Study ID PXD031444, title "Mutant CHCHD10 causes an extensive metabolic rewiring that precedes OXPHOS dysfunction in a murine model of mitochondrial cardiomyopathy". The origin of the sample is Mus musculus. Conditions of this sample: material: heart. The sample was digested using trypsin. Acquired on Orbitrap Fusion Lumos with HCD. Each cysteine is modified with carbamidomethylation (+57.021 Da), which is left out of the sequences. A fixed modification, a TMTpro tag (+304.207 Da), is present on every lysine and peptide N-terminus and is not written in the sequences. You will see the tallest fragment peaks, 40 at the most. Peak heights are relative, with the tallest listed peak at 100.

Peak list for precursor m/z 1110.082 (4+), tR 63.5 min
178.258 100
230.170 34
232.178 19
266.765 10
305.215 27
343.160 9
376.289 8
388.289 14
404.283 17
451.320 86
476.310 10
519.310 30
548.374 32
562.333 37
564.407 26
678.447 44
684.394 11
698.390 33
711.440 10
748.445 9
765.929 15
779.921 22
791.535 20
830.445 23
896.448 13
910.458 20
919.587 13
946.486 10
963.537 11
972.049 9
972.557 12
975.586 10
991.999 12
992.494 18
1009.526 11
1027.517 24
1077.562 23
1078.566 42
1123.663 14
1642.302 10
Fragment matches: 451.320: y1 +K; 564.407: y2 +I; 678.447: y3 +N; 791.535: y4 +L; 919.587: y5 +Q; 972.049: y12^2+; 404.283: b1 +V; 519.310: b2 +D; 476.310: b3^2+ +K; 1123.663: b5 +GD; 562.333: b5^2+; 698.390: b8^2+ +SGQ; 779.921: b9^2+ +Y; 830.445: b10^2+ +T; 910.458: b11^2+ +C; 991.999: b12^2+ +Y; 1027.517: b13^2+ +A; 963.537: y12-NH3^2+; 376.289: a1; 343.160: internal VNE; 305.215: whole tag; 972.557: y12^2+ 13C; 992.494: b12^2+ 13C
Suggested sequence: VDKGDSGQYTCYAVNEVGKDSCTAQLNIK
Reliability: confident, 99%
Explained intensity: 58%
Bond coverage: 16 of 28
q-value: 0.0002
Neutral mass: 4436.299 Da